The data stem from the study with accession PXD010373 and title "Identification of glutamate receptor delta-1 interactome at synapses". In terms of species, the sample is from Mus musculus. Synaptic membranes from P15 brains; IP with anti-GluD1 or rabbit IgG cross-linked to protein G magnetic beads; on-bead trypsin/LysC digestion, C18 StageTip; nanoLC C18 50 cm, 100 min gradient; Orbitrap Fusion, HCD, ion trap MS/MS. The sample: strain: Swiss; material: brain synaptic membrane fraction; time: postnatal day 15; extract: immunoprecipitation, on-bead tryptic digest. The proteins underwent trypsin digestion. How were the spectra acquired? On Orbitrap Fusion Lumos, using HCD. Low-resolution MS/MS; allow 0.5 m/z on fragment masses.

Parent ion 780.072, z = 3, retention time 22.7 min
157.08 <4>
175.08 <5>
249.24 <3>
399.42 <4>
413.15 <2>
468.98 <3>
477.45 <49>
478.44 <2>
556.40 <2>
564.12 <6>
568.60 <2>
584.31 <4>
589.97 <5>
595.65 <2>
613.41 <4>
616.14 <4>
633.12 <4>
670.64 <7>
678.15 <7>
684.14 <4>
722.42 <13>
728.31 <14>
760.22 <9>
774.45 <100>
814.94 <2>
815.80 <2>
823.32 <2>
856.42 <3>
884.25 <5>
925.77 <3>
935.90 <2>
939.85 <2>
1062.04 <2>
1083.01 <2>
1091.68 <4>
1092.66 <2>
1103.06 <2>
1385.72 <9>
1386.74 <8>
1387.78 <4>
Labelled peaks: y1 at 175.08, y7 2+ at 413.15, y8 2+ at 477.45, y16 3+ at 670.64, b7 at 856.42, b11 at 1385.72, b18 3+ at 722.42, y1-H2O at 157.08, precursor-H2O 3+ at 774.45, b11 isotope at 1386.74
Best hit: SIELEHFEERDKRPRPGSR
Match confidence: 90%
Mods: none | Chemical formula: C99H160N34O32 | Calculated monoisotopic mass: 2337.1938 Da | Bond coverage: 5 of 18 | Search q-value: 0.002 | From protein: Serine/threonine-protein kinase DCLK2 (Dclk2, Q6PGN3) | Precursor neutral mass: 2337.194 Da